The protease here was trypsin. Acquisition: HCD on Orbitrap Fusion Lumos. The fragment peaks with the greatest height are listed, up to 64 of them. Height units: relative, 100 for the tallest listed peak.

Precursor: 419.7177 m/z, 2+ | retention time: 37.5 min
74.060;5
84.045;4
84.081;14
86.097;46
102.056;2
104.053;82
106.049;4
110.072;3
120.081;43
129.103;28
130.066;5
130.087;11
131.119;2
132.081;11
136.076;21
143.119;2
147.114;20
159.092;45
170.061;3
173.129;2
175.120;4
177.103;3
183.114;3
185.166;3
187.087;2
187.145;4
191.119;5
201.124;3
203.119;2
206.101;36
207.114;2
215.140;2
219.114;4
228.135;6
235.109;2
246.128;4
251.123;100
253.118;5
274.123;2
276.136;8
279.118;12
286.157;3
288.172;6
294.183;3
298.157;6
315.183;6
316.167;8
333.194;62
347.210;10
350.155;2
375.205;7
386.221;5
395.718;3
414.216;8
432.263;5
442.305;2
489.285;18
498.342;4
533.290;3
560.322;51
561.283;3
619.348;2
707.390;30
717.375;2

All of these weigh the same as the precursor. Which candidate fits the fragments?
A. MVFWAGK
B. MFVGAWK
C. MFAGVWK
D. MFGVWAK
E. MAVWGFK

The answer is C.

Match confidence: high
Assigned peaks: 251.123: a2, 104.053: M immonium, 333.194: y2, 560.322: y5, 159.092: W immonium, 120.081: F immonium, 707.390: y6, 129.103: y1-H2O, 147.114: y1, 489.285: y4, 84.081: K-NH3 immonium, 279.118: b2, 130.087: y1-NH3, 316.167: y2-NH3, 276.136: int FAG, 414.216: int AGVW, 375.205: int FAGV, 315.183: y2-H2O, 228.135: int AGV, 191.119: int FA-CO, 432.263: y3, 219.114: int FA, 286.157: int VW, 350.155: b3